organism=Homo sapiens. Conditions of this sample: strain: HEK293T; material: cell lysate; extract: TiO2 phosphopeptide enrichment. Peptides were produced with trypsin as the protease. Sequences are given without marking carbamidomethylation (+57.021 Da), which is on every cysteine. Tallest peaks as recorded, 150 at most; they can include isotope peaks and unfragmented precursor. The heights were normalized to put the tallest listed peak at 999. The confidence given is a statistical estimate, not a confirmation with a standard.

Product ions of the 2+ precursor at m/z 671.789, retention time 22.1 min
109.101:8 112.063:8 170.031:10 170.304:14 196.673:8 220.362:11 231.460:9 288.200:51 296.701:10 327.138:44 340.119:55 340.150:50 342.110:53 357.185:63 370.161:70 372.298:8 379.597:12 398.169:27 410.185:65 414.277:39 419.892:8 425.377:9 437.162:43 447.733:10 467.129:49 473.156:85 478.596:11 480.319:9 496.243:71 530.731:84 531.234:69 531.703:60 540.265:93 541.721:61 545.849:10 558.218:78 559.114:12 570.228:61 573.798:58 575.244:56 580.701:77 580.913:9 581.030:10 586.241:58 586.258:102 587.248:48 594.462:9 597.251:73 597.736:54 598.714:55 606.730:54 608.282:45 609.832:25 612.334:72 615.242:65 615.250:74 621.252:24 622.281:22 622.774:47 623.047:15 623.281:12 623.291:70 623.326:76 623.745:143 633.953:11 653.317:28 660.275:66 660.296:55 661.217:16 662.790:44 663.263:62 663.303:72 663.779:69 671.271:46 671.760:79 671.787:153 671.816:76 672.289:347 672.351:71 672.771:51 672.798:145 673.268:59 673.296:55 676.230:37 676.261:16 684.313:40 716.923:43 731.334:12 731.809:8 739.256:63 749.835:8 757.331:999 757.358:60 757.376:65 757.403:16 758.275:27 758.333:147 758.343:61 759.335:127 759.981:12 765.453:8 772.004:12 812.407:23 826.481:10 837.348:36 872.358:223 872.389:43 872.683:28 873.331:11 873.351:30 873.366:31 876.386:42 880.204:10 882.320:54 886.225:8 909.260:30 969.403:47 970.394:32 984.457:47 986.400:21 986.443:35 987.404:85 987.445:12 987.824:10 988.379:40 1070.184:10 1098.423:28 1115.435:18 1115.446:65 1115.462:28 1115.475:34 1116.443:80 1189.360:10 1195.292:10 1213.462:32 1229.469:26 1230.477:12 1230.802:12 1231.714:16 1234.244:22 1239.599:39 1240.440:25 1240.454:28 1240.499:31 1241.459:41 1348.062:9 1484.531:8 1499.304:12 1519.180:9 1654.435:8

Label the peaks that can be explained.
757.331 y5, 872.358 y6, 671.787 p^2, 558.218 y8^2, 370.161 y5-H2O^2, 660.275 y4, 615.242 y9^2, 663.263 p-NH3^2, 586.241 b5, 606.730 y9-NH3^2, 288.200 y2, 340.150 b3-NH3, 662.790 p-H2O^2, 1098.423 y8-NH3, 1229.469 y9, 986.400 y7, 1115.435 y8, 1230.477 y9 13C

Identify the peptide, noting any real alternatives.
INENDPEY(ph)IR
Confidence: firm, 99%

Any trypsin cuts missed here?
Zero missed sites.

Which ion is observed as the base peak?
The signal at m/z 757.331 corresponds to y5, namely the last 5 residues (PEYIR), charge 1+.